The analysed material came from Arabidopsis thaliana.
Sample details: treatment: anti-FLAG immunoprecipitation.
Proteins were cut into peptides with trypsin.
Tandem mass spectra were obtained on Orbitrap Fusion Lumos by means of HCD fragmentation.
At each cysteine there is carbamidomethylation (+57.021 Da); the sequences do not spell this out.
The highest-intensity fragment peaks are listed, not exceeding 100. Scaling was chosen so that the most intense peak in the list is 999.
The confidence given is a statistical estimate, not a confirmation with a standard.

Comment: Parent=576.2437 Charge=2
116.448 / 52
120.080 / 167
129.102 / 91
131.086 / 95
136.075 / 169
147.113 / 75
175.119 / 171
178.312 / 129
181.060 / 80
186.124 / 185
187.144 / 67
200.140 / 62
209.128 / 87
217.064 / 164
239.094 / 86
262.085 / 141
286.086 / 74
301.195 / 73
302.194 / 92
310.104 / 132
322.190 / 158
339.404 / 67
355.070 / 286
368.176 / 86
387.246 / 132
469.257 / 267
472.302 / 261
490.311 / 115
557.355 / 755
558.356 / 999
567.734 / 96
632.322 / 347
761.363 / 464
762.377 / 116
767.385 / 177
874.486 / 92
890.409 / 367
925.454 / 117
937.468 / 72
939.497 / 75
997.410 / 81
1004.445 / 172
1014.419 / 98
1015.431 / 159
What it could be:
* M[Oxidation]NEEYFFR, 0.99
Mods: oxidation on M1; Elemental formula: C52H70N12O16S; Monoisotopic mass: 1150.4753 Da; Precursor mass error: -2.2 ppm; Residues the ladder does not order: none
Assignments: 120.080 [immonium F], 136.075 [immonium Y], 175.119 [y1], 262.085 [b2], 322.190 [y2], 469.257 [y3], 567.734 [precursor-17^2+], 632.322 [y4], 761.363 [y5], 890.409 [y6], 1004.445 [y7]